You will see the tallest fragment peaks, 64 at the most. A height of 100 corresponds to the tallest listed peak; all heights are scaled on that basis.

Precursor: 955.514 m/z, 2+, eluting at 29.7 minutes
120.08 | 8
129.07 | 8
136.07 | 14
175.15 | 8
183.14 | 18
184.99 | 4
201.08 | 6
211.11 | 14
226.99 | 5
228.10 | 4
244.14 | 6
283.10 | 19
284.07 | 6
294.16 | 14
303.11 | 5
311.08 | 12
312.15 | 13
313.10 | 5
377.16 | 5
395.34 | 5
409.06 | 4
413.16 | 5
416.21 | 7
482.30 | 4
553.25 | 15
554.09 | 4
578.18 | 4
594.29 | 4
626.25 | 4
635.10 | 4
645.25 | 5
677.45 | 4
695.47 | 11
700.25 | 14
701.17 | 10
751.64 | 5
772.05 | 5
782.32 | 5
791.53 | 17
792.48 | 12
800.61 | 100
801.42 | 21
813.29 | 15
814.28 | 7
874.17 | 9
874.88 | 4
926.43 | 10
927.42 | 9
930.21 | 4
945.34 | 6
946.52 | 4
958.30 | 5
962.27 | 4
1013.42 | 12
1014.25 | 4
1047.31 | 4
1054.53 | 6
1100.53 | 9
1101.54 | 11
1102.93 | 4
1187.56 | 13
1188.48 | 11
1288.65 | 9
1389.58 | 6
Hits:
  YFPLTTSSSILFHLQR 0.99
PTMs: none; Matched intensity: 54%; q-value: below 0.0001; Source protein: Protein asunder (Asun, Q9VEX5)
Identified fragments: 175.15 = y1, 303.11 = y2, 416.21 = y3, 553.25 = y4, 700.25 = y5, 813.29 = y6, 926.43 = y7, 1013.42 = y8, 1100.53 = y9, 1187.56 = y10, 1288.65 = y11, 1389.58 = y12, 695.47 = y12^2, 800.61 = y14^2, 874.17 = y15^2, 311.08 = b2, 791.53 = y14-H2O^2, 283.10 = a2, 782.32 = a7, 120.08 = immonium F, 554.09 = y4 isotope, 814.28 = y6 isotope, 1014.25 = y8 isotope, 1188.48 = y10 isotope

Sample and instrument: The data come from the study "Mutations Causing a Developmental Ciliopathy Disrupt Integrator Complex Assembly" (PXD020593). Organisms in this study: Drosophila melanogaster and Homo sapiens. Sample conditions: strain: S2. Cleaved with trypsin. Spectra were acquired on Orbitrap Fusion. Fragment tolerance: 0.5 m/z.